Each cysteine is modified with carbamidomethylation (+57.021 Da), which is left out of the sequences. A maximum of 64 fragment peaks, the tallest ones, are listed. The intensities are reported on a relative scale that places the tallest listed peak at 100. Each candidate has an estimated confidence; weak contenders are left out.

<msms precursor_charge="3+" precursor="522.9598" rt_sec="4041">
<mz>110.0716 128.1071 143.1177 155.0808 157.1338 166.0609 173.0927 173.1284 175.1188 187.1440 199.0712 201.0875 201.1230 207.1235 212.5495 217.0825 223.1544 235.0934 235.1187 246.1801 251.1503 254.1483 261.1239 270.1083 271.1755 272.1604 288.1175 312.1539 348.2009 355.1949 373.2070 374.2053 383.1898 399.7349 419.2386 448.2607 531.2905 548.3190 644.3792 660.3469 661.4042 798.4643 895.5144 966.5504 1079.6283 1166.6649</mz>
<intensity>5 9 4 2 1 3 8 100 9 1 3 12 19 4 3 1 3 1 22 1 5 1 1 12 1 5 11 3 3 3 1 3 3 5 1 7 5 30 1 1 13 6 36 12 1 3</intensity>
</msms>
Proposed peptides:
#1 SIAESIAPHLPYLR 0.99
Modified residues: none | Elemental formula: C72H115N19O20 | Calculated monoisotopic mass: 1565.8566 Da | Mass error: +0.6 ppm | Backbone bonds with an ion: 10 of 13 | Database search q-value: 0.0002 | Neutral mass: 1565.858 Da | Order taken from the database: S1-I2, P11-L13
Identified fragments:
mz,ion
175.1188,y1
548.3190,y4
661.4042,y5
798.4643,y6
399.7349,y6(2+)
895.5144,y7
448.2607,y7(2+)
966.5504,y8
1079.6283,y9
1166.6649,y10
201.1230,b2
272.1604,b3
271.1755,y2-NH3
531.2905,y4-NH3
644.3792,y5-NH3
254.1483,b3-H2O
383.1898,b4-H2O
173.1284,a2
173.0927,AE-CO internal
199.0712,ES-H2O internal
201.0875,AE internal
207.1235,PH-CO internal
217.0825,ES internal
223.1544,HL-CO internal
235.1187,PH internal
251.1503,HL internal
261.1239,PY internal
270.1083,AES-H2O internal
288.1175,AES internal
348.2009,PHL internal
374.2053,LPY internal
419.2386,IAPH internal
110.0716,Imm-H

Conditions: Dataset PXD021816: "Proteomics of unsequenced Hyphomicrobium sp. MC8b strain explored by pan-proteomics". Biological source: Hyphomicrobium sp. MC8b. Sample details: strain: MC8b; material: cells; medium: mineral minimal medium; time: exponential phase; genome: PRJEB40967. Protein digestion was performed with trypsin. The mass spectrometer used for acquisition was Q Exactive HF.